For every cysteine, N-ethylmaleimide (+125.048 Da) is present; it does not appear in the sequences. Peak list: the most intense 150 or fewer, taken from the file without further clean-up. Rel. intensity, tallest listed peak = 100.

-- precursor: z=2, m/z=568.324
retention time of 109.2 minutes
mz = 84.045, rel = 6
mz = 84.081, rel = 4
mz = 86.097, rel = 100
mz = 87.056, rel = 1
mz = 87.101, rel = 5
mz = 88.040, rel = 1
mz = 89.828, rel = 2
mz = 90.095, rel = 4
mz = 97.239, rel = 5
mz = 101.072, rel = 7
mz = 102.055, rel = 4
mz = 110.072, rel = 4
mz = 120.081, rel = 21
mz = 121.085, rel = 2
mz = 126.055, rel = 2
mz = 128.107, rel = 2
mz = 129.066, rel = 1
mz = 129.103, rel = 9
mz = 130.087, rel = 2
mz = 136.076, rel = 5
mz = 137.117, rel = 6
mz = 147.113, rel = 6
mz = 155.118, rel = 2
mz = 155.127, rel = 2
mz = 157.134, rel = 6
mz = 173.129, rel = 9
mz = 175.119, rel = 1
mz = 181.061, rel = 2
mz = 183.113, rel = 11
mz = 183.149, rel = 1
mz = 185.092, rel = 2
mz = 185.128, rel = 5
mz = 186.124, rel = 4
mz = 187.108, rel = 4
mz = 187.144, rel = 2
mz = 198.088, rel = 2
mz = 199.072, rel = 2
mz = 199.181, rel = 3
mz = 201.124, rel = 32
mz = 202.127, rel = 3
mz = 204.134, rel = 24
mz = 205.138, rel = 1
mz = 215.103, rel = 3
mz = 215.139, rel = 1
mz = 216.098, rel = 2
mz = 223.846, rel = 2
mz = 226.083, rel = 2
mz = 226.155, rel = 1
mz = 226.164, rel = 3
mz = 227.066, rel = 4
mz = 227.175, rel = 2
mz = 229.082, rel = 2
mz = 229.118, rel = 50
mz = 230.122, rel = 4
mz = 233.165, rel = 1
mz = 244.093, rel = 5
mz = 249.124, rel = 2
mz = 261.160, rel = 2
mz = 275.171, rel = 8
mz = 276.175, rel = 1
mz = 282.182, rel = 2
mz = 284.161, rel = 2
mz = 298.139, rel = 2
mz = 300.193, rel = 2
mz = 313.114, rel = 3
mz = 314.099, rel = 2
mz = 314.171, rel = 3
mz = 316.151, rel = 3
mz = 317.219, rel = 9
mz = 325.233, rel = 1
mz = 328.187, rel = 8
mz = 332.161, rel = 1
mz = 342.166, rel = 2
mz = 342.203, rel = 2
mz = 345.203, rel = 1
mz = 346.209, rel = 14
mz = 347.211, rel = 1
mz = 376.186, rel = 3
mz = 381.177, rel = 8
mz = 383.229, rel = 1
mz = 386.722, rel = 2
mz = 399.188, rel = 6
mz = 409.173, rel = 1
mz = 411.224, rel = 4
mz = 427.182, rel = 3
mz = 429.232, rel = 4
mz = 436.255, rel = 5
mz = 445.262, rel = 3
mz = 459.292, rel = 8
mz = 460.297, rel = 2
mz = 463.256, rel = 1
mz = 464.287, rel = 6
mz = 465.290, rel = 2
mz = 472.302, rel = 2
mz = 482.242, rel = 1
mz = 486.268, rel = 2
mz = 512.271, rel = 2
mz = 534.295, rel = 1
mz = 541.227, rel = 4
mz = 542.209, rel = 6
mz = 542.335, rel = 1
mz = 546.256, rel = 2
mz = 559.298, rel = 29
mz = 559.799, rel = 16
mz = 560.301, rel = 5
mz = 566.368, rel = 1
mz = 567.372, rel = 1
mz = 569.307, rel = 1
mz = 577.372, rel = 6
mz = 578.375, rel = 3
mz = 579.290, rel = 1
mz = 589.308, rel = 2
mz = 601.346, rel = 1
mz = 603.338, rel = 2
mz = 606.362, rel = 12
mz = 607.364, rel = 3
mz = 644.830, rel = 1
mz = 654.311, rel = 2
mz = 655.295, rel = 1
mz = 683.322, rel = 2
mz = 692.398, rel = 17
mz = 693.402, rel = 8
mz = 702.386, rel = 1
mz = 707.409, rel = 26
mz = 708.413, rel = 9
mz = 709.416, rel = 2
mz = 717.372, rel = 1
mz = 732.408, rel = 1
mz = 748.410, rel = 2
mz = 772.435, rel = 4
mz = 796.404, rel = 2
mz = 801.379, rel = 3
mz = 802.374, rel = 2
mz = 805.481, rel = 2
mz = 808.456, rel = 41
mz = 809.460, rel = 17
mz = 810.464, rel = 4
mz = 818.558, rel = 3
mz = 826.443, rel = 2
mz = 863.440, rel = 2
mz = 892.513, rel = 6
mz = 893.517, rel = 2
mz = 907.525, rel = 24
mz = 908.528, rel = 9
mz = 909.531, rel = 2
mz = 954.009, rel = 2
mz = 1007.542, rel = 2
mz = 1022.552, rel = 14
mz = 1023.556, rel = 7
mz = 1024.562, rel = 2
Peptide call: LDVTTFIAAGK
Reliability: firm
PTMs: none; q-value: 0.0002; Protein: Cystathionine beta-synthase (Cbs, Q9VRD9); Protein's organism: Drosophila melanogaster; Observed mass: 1134.633 Da; Residues whose order the peaks leave open: none
Peaks accounted for: immonium K-NH3 84.081 | immonium L/I 86.097 | immonium L/I iso1 87.101 | immonium D 88.040 | internal-AG-CO 101.072 | immonium F 120.081 | immonium F iso1 121.085 | internal-AG 129.066 | y1-H2O 129.103 | y1-NH3 130.087 | y1 147.113 | internal-IA-CO 157.134 | internal-IA 185.128 | y2-H2O 186.124 | y2-NH3 187.108 | a2 201.124 | a2 iso1 202.127 | y2 204.134 | y2 iso1 205.138 | internal-DV 215.103 | b2 229.118 | b2 iso1 230.122 | internal-FI-CO 233.165 | internal-TF 249.124 | internal-FI 261.160 | y3 275.171 | y3 iso1 276.175 | internal-DVT-H2O 298.139 | a3 300.193 | internal-DVT 316.151 | b3 328.187 | y7-H2O 2+ 345.203 | y4 346.209 | y4 iso1 347.211 | b4-H2O 411.224 | b4 429.232 | y9-H2O 2+ 445.262 | y5 459.292 | y5 iso1 460.297 | internal-TTFI 463.256 | b5-H2O 512.271 | y6 606.362 | y6 iso1 607.364 | y7 707.409 | y7 iso1 708.413 | y7 iso2 709.416 | y8 808.456 | y8 iso1 809.460 | y8 iso2 810.464 | y9 907.525 | y9 iso1 908.528 | y9 iso2 909.531 | y10 1022.552 | y10 iso1 1023.556 | y10 iso2 1024.562

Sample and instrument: Taxonomy: Drosophila melanogaster. Recorded for this sample: strain: S2R+; material: cells; silac mix: Hakai knockdown (heavy) vs lacZ control knockdown (light), forward. Proteolysis was carried out with trypsin. Note that the data were acquired on Q Exactive Plus with HCD fragmentation.